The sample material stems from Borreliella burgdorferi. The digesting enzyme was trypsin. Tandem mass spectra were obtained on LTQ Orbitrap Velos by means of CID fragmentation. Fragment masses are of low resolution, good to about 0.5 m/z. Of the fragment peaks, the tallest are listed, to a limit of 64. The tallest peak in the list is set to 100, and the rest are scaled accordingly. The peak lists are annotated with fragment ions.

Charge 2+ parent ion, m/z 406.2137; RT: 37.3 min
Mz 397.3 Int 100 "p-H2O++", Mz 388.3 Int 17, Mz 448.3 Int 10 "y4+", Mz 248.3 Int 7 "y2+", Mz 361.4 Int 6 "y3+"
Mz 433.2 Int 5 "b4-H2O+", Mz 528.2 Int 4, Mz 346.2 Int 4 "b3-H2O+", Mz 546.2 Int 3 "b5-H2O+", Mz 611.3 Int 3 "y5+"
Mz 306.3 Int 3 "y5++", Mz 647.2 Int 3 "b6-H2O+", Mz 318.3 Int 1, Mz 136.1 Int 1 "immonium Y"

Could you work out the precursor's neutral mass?
810.413 Da, where the mass equals 2 times (m/z − 1.00728).

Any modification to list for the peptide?
No reportable modification.

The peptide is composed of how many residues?
7 residues in total.

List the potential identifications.
EAYSLTK, 99%

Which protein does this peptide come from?
Outer surface protein D (ospD, Q44725), residues 145 to 151.

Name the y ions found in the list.
y2, y3, y4 and y5.

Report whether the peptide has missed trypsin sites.
None were missed.

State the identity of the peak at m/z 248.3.
m/z 248.3, ion y2+, the last 2 residues (TK), charge 1+.